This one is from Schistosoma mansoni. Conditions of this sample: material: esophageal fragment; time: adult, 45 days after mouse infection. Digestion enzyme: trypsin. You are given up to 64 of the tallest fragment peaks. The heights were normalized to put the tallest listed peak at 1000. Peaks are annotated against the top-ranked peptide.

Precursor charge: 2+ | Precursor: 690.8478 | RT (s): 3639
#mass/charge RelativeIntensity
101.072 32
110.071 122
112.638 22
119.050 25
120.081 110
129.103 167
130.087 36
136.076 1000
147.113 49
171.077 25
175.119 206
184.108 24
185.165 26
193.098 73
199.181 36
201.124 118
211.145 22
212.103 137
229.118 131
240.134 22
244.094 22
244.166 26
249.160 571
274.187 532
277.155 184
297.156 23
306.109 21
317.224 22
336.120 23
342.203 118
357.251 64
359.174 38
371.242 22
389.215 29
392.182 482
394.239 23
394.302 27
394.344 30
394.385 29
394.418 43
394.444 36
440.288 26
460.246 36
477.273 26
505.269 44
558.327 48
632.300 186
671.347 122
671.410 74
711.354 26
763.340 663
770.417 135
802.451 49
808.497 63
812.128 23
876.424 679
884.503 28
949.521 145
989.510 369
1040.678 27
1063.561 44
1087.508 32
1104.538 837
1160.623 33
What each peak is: y1 +R at 175.119 | y2 +V at 274.187 | y3 +D at 389.215 | y5 +NE at 632.300 | y6 +M at 763.340 | y7 +L at 876.424 | y8 +L at 989.510 | y9 +D at 1104.538 | b2 +YL at 277.155 | b3 +D at 392.182 | b4 +L at 505.269 | y9-NH3 at 1087.508 | a2 at 249.160 | a4 at 477.273 | int(LD-CO) at 201.124 | int(LD) at 229.118 | int(NE) at 244.094 | int(LDL) at 342.203 | int(LMN) at 359.174 | Y immonium at 136.076
Peptide candidates:
- YLDLLMNEDVR, probability 99%
Chemical formula: C60H97N15O20S | Monoisotopic mass: 1379.6755 Da | Error: +4.0 ppm | Cleavages seen: 8 of 10 | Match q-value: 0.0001 | From protein: Lysine--tRNA ligase (A0A3Q0KK01) | Species: Schistosoma mansoni | Residues the ladder does not order: Y1-L2, N7-E8